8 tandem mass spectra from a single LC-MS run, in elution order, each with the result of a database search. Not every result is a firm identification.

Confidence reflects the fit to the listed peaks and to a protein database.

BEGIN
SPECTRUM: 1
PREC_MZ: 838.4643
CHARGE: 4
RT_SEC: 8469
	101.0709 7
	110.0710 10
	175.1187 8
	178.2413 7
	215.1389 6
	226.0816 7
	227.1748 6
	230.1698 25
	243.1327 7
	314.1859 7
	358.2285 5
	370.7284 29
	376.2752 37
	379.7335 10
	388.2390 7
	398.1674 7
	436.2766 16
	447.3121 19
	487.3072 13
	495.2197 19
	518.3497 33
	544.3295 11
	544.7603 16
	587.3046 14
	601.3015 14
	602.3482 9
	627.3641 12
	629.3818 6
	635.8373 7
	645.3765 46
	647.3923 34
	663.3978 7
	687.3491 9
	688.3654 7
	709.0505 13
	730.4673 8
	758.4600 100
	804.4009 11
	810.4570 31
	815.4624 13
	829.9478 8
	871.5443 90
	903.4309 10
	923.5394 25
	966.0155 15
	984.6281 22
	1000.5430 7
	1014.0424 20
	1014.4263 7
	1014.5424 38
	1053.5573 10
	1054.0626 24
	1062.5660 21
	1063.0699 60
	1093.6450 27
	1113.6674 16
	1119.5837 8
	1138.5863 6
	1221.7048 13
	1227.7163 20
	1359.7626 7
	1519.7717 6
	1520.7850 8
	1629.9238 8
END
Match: (+229.16)-GTVGTLLLENPPGQN(+0.98)GLTHQGLLYEAAK(+229.16)
Estimated confidence: 85%
Runners-up: none
Assigned peaks:
Imm-Q 101.07
Imm-H 110.07
int(TL) 215.14
int(LL) 227.17
cleaved tag 230.17
int(LE) 243.13
y1 376.28
b2 388.24
int(PGQN(+0.98)) 398.17
y2 447.31
b3 487.31
int(PPGQN(+0.98)) 495.22
y3 518.35
b4 544.33
y9-H2O++ 602.35
b5-H2O 627.36
y4-H2O 629.38
b5 645.38
y4 647.39
a6 730.47
b6 758.46
y5 810.46
y13++ 815.46
b7 871.54
y6 923.54
b8 984.63
y17++ 1014.04
y17++ isotope 1014.54
y18-H2O++ 1053.56
y18-NH3++ 1054.06
y18++ 1062.57
y8 1093.65
b9 1113.67
y19++ 1119.58
y9 1221.70
b10 1227.72
y13 1629.92

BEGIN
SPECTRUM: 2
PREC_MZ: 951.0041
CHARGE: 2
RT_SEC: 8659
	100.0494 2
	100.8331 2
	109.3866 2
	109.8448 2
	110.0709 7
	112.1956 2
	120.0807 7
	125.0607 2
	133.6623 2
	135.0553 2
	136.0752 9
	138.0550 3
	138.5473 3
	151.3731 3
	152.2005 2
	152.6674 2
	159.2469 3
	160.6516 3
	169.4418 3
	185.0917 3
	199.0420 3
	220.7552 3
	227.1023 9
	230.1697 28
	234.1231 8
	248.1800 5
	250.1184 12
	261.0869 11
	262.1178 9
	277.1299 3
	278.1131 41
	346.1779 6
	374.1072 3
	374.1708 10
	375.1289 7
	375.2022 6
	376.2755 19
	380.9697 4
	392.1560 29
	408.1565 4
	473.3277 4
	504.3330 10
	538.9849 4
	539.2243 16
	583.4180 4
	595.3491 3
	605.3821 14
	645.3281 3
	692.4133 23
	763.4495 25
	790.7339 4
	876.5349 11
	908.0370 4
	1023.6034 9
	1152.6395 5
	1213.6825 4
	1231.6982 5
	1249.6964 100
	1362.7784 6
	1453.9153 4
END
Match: NYNFLPEFLASTQK(+229.16)
Estimated confidence: 99%
Runners-up: none
Assigned peaks:
Imm-F 120.08
Imm-Y 136.08
int(PE) 227.10
cleaved tag 230.17
int(NF-CO) 234.12
a2 250.12
b2-NH3 261.09
int(NF) 262.12
b2 278.11
int(PEF) 374.17
b3-NH3 375.13
int(NFL) 375.20
y1 376.28
b3 392.16
y2 504.33
b4 539.22
y3 605.38
int(PEFLAS) 645.33
y4 692.41
y5 763.45
y6 876.53
y7 1023.60
y8 1152.64
y9-H2O 1231.70
y9 1249.70
y10 1362.78

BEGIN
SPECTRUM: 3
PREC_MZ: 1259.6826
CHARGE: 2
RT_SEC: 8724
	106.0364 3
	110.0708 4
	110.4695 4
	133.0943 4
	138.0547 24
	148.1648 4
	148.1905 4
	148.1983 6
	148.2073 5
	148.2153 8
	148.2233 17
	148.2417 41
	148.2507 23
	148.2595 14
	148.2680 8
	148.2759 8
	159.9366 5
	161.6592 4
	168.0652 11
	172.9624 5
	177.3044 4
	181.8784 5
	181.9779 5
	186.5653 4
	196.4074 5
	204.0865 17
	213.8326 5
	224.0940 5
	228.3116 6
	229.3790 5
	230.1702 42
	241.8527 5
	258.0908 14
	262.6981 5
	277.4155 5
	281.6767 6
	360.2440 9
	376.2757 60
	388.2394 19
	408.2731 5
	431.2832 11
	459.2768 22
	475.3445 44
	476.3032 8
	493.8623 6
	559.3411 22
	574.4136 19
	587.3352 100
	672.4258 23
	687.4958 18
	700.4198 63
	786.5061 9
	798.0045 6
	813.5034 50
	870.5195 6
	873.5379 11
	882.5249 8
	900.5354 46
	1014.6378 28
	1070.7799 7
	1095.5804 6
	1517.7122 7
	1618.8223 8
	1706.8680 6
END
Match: (+229.16)-GTAQILSPC(+57.02)WC(+57.02)PTELVVK(+229.16) at M+1
Estimated confidence: 99%
Runners-up: none
Assigned peaks:
cleaved tag 230.17
int(PC(+57.02)) 258.09
a2 360.24
y1 376.28
b2 388.24
a3 431.28
b3 459.28
y2 475.34
a4 559.34
y3 574.41
b4 587.34
a5 672.43
y4 687.50
b5 700.42
b6 813.50
b7-H2O 882.52
b7 900.54
y7 1014.64

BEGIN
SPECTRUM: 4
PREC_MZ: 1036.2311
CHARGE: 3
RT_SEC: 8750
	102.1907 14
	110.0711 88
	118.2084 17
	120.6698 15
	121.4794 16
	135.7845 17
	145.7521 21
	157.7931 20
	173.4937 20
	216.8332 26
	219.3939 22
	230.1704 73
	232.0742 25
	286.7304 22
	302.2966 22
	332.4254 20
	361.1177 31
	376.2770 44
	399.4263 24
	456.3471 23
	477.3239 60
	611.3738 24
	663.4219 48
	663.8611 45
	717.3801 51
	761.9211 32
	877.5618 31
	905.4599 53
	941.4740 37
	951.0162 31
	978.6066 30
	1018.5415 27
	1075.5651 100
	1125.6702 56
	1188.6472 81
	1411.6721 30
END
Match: (+229.16)-MQLDSTIGIHPVC(+57.02)AEVFTTLSVTK(+229.16) at M+1
Estimated confidence: 99%
Runners-up: none
Assigned peaks:
Imm-H 110.07
cleaved tag 230.17
int(C(+57.02)A) 232.07
int(C(+57.02)AE) 361.12
y1 376.28
y2 477.32
y4 663.42
b4 717.38
y6 877.56
b6 905.46
b15++ 941.47
y7 978.61
b7 1018.54
b8 1075.57
y8 1125.67
b9 1188.65

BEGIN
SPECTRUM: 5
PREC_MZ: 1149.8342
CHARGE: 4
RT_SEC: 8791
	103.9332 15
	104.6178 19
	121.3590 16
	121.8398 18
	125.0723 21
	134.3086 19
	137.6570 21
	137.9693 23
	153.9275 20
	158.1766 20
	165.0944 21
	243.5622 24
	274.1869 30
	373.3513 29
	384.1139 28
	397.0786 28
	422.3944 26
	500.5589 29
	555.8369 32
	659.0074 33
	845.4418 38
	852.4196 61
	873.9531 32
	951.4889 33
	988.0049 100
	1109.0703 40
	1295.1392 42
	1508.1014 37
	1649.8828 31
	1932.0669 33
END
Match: (+229.16)-K(+229.16)EHSGLYQC(+57.02)QGLDLETMASLPSEQQELLVNYVSDVR at M+1
Estimated confidence: 60%
Runners-up: none
Assigned peaks:
y2 274.19
b6++ 555.84
b13+++ 659.01
b10++ 845.44
y7 852.42
b11++ 873.95
y8 951.49
b13++ 988.00
b15++ 1109.07
b19-H2O++ 1295.14

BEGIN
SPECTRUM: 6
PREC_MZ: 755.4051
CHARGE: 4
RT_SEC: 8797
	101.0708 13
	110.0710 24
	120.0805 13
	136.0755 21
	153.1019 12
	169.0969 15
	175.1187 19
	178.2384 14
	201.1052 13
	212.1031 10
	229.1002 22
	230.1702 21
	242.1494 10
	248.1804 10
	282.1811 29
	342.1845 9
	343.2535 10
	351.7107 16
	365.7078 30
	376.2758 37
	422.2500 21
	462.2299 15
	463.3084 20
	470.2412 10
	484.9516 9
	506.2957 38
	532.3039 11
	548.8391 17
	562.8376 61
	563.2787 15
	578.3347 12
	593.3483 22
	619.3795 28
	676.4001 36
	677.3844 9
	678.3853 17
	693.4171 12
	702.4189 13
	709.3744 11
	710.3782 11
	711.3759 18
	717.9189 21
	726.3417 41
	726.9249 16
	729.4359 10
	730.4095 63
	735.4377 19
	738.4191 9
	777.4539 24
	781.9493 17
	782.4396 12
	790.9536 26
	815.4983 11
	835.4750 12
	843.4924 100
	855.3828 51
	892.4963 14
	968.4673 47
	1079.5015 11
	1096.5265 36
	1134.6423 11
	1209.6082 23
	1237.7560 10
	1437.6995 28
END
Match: (+229.16)-LYSHIPALLNTQPMLQLEYTATDR at M+1
Estimated confidence: 99%
Runners-up: none
Assigned peaks:
Imm-Q 101.07
Imm-H 110.07
Imm-Y 136.08
int(PA) 169.10
y1 175.12
int(PM-CO) 201.11
int(PM) 229.10
cleaved tag 230.17
int(LQ) 242.15
int(IPA) 282.18
int(PML) 342.18
b1 343.25
b4++ 365.71
b5++ 422.25
y4 462.23
int(QPML) 470.24
b7++ 506.30
b8++ 562.84
y5 563.28
b3 593.35
b9++ 619.38
b10++ 676.40
b11-H2O++ 717.92
y6 726.34
b11++ 726.92
b4 730.41
b12-H2O++ 781.95
b12-NH3++ 782.44
b12++ 790.95
a5 815.50
b5 843.49
y7 855.38
y8 968.47
y9-NH3 1079.50
y9 1096.53
y10 1209.61
b9 1237.76
y12 1437.70

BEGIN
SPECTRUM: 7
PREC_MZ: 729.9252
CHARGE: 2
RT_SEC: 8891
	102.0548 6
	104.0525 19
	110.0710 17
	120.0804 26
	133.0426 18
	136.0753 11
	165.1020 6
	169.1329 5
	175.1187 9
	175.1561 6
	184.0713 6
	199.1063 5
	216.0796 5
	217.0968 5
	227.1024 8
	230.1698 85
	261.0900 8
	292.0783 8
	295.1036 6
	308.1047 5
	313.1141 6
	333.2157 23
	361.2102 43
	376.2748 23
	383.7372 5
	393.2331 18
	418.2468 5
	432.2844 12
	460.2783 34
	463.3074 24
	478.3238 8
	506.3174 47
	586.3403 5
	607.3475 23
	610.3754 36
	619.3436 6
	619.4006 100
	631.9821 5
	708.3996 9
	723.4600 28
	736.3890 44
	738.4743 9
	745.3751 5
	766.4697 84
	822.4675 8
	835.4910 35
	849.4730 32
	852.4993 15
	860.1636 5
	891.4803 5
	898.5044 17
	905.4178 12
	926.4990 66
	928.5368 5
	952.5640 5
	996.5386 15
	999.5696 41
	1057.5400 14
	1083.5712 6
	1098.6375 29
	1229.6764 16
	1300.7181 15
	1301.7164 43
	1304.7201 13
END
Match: (+229.16)-MVFQ(+0.98)LFSK(+229.16)
Estimated confidence: 99%
Runners-up: none
Assigned peaks:
Imm-M 104.05
Imm-F 120.08
cleaved tag 230.17
a1 333.22
b1 361.21
y1 376.27
a2 432.28
b2 460.28
y2 463.31
b3 607.35
y3 610.38
y4 723.46
b4 736.39
b5 849.47
y5 852.50
b6 996.54
y6 999.57
b7 1083.57
y7 1098.64

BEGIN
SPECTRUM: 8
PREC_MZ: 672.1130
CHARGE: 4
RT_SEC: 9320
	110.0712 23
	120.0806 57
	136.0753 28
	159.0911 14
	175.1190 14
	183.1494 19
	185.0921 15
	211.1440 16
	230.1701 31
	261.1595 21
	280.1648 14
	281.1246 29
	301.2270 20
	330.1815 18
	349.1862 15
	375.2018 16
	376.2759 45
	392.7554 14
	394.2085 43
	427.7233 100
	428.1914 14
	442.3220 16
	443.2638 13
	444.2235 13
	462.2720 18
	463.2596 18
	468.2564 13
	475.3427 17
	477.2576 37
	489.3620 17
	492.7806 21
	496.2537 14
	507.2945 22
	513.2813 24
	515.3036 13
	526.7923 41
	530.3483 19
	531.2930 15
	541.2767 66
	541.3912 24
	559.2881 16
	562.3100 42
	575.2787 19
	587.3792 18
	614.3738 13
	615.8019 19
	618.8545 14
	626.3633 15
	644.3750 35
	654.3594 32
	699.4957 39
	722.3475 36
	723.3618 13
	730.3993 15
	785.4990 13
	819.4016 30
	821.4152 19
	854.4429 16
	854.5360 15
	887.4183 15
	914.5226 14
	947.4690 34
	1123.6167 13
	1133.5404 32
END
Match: (+229.16)-GHMLADVVAIIGTQDIVFGEVDR at M+1
Estimated confidence: 90%
Runners-up: none
Assigned peaks:
Imm-H 110.07
Imm-F 120.08
y1 175.12
cleaved tag 230.17
b6++ 427.72
b7-H2O++ 468.26
b7++ 477.26
b8++ 526.79
b9++ 562.31
y5 575.28
b10++ 618.85
y6 722.35
y7 821.42
b6 854.44
b9 1123.62

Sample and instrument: Biological source: Felis catus. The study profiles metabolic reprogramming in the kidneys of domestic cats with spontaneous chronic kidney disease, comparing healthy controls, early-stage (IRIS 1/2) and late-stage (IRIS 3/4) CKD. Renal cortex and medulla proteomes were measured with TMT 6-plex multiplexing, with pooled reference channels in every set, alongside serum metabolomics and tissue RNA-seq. Sample conditions: material: kidney medulla. Proteolysis was carried out with trypsin. For these measurements the instrument was Orbitrap Fusion Lumos.